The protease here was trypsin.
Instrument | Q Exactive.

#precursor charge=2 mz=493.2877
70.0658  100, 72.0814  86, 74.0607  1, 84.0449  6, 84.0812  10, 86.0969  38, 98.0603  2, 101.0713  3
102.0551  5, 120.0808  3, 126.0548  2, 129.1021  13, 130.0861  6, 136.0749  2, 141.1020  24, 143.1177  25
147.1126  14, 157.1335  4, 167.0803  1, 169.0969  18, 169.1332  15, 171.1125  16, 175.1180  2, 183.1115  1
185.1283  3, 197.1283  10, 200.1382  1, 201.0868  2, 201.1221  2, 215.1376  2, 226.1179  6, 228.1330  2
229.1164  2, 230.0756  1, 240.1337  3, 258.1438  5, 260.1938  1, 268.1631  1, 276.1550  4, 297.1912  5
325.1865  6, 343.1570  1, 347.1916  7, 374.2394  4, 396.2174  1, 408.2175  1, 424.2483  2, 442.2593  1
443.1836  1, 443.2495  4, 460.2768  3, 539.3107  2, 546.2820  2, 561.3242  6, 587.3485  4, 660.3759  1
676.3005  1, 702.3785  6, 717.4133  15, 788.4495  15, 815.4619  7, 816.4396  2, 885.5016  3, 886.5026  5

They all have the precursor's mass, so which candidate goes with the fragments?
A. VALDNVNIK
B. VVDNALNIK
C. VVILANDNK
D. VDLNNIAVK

Select A (VALDNVNIK). Matched b and y ions per candidate: 8 for A, 4 for B, 2 for C and 2 for D.

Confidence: confident
Fragment matches: 72.08 Imm-V, 84.08 Imm-K-NH3, 86.10 Imm-L/I, 129.10 y1-H2O, 130.09 y1-NH3, 143.12 a2, 147.11 y1, 171.11 b2, 260.19 y2, 374.24 y3, 587.35 y5, 702.38 y6, 815.46 y7, 886.50 y8